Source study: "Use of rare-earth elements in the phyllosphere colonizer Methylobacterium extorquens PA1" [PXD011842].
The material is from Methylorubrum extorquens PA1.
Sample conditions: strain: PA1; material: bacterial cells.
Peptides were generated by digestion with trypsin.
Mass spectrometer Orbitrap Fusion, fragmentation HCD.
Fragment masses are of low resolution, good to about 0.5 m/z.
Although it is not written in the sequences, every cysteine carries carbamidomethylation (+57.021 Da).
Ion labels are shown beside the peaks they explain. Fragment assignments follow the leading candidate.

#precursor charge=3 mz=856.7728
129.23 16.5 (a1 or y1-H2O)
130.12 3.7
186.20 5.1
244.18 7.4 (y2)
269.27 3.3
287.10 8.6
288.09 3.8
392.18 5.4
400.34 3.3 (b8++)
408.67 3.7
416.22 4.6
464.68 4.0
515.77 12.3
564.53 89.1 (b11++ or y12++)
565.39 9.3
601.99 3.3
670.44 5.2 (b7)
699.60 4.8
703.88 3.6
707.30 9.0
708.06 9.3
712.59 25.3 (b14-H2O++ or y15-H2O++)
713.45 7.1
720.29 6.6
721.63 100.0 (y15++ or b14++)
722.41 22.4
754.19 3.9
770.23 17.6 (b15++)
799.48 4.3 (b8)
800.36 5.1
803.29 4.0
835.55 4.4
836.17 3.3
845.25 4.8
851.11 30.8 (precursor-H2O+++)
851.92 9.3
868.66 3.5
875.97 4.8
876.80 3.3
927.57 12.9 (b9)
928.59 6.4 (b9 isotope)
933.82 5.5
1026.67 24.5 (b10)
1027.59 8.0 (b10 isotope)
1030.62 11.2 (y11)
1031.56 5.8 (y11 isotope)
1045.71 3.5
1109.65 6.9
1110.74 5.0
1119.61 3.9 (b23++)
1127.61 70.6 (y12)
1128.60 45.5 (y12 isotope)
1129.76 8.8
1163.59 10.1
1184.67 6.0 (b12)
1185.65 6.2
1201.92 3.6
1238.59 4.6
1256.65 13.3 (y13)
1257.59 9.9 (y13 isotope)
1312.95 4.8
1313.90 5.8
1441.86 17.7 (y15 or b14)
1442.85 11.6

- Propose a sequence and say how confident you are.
  RLNSAGAEQVTGKEPPGGVTSSNSPK
Chance of being right: 99%